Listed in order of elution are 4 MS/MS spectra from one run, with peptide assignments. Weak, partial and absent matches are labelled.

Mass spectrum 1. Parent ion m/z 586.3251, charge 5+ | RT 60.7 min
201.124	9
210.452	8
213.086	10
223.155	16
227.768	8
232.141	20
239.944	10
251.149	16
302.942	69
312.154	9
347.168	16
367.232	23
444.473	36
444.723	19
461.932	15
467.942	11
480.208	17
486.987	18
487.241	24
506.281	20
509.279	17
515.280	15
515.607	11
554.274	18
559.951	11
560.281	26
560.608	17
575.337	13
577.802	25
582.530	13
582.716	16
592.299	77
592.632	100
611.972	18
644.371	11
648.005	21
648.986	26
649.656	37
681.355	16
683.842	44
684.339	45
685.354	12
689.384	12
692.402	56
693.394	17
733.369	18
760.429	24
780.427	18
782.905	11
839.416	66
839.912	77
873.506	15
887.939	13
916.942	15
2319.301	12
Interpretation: HITSLEVIKAGPHC[Carbamidomethyl]PTAQLIATLKN[Deamidated]GR with an M+1 precursor
Certainty: speculative, 35%
Peak labels: 232.14 is y2 | 347.17 is y3 | 689.38 is y6 | 760.43 is y7 | 873.51 is y8 | 251.15 is b2 | 681.36 is b6 | 780.43 is b7 | 575.34 is b11++ | 692.40 is b13++ | 461.93 is b13+++ | 515.28 is b14+++ | 685.35 is b19+++ | 223.16 is a2 | 582.53 is precursor-H2O^5 | 582.72 is precursor-NH3^5

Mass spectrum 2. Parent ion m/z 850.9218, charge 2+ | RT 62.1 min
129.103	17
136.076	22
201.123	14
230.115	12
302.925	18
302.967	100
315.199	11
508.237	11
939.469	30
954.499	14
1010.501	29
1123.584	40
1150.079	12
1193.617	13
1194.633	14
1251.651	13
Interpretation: GYTQQLAFRQPSSAF
Certainty: good, 90%
Peak labels: 508.24 is y5 | 939.47 is y8 | 1010.50 is y9 | 1123.58 is y10 | 1251.65 is y11 | 1193.62 is b10 | 230.12 is int TQ | 136.08 is imm. Y

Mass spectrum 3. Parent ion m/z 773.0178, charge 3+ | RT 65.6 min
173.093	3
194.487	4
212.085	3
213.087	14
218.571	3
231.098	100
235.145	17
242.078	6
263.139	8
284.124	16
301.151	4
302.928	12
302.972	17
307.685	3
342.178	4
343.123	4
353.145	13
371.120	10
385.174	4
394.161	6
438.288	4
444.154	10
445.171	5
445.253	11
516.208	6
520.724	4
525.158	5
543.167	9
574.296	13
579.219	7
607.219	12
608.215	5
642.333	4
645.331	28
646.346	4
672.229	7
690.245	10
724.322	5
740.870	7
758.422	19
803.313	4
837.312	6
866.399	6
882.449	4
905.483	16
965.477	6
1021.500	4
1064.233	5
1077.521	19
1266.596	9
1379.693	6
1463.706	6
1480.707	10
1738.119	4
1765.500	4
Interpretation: VYGGETKMVETALTPDAC[Carbamidomethyl]YPD
Certainty: good, 90%
Peak labels: 231.10 is y2 | 394.16 is y3 | 837.31 is y7 | 263.14 is b2 | 866.40 is b8 | 965.48 is b9 | 1266.60 is b12 | 1379.69 is b13 | 740.87 is b14++ | 213.09 is y2-H2O | 607.22 is y5-H2O | 1463.71 is b14-NH3 | 235.15 is a2 | 173.09 is int TA | 284.12 is int PDA | 385.17 is int TPDA | 444.15 is int PDAC[Carbamidomethyl]

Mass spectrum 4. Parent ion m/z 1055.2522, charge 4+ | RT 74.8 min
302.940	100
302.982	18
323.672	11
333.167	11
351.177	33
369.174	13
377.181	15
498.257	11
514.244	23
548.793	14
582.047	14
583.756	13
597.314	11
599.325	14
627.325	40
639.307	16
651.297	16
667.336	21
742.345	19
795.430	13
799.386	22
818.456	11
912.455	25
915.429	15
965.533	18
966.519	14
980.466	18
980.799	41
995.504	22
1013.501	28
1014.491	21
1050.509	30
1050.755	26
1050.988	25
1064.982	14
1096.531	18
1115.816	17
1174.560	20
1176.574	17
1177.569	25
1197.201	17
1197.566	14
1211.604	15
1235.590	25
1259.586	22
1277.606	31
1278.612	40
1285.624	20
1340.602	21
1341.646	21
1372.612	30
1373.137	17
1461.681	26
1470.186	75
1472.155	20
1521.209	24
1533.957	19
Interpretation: HNVYIN[Deamidated]GITYTPVSSTNEKDMYSFLEDMGLKAFTNSK with an M+2 precursor
Certainty: good, 90%
Peak labels: 667.34 is y6 | 795.43 is y7 | 965.53 is y9 | 548.79 is y10++ | 1211.60 is y11 | 1177.57 is y20++ | 1470.19 is y26++ | 980.47 is y26+++ | 351.18 is b3 | 514.24 is b4 | 627.33 is b5 | 742.35 is b6 | 799.39 is b7 | 912.46 is b8 | 1013.50 is b9 | 1176.57 is b10 | 1277.61 is b11 | 639.31 is b11++ | 597.31 is y11-H2O++ | 1461.68 is y26-NH3++ | 333.17 is b3-H2O | 995.50 is b9-H2O | 498.26 is b9-H2O++ | 1259.59 is b11-H2O | 1174.56 is b21-H2O++ | 1373.14 is b24-H2O++ | 599.33 is a5 | 1050.51 is precursor-NH3++++ | 377.18 is int NVY | 980.80 is y26+++ 13C | 1050.76 is precursor-NH3++++ 13C | 1278.61 is b11 13C

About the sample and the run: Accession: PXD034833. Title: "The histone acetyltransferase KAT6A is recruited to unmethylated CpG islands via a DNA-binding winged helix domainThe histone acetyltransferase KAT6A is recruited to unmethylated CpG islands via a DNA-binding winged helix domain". Sample source (organism): Homo sapiens. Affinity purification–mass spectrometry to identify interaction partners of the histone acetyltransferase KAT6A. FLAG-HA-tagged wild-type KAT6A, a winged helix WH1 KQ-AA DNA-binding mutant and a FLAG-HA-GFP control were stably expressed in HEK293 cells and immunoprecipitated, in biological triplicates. Sample details: strain: HEK293; material: cells; extract: FLAG immunoprecipitation. Enzyme used for proteolysis: trypsin. The instrument was Q Exactive HF, and the fragmentation method was HCD.